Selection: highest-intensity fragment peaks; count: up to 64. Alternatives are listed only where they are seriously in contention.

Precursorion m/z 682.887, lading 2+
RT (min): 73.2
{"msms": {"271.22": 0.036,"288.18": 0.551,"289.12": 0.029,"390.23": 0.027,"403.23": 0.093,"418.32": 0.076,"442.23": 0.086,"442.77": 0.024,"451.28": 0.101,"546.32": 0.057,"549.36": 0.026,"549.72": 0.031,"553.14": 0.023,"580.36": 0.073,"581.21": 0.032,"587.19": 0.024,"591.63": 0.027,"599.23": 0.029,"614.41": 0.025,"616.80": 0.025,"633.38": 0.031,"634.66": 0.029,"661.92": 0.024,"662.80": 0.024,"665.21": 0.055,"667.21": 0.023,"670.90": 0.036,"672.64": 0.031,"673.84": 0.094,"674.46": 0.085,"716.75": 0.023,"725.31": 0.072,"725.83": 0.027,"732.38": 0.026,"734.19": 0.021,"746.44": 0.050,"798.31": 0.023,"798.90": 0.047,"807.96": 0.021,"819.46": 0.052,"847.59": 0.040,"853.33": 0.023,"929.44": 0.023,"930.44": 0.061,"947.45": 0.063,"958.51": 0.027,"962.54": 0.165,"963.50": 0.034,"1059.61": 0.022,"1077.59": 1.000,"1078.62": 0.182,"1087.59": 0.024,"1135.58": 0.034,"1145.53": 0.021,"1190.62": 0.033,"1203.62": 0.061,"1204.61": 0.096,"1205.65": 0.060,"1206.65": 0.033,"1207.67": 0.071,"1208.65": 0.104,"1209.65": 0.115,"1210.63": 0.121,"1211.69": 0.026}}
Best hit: (tmtpro)-LQSLTDDLR [very strong, 99%]
Modifications: a TMTpro tag on the N-terminus
Calculated mass: 1363.7632 Da
Intensity explained: 59%
Bonds covered: 8 of 8
Observed mass: 1363.759 Da
Order taken from the database: none
Peak assignments: 271.22 (y2-NH3), 288.18 (y2), 390.23 (a1), 403.23 (y3), 418.32 (b1), 546.32 (b2), 633.38 (b3), 673.84 (p-H2O^2), 732.38 (y6), 746.44 (b4), 819.46 (y7), 847.59 (b5), 929.44 (y8-H2O), 930.44 (y8-NH3), 947.45 (y8), 962.54 (b6), 963.50 (b6 M+1), 1059.61 (b7-H2O), 1077.59 (b7), 1078.62 (b7 M+1), 1190.62 (b8)

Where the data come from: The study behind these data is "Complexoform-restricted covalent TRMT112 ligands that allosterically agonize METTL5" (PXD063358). Organism(s): Homo sapiens. Recorded for this sample: strain: Ramos; material: cells; extract: streptavidin enrichment of probe-labelled proteins (protein-directed ABPP); method: TMT multiplex, MS3, Orbitrap; multiplexed conditions: DMSO or competitors FWG-1A, FWG-1B, FWG-2A, FWG-2B (50 µM, 3 h) followed by alkyne probes FWG-3A, FWG-3B, FWG-4A, FWG-4B (10 µM, 1 h); fraction: 06. Proteins were proteolysed with trypsin. The method of fragmentation was CID. Fragments were measured at unit resolution, so match them within 0.5 m/z.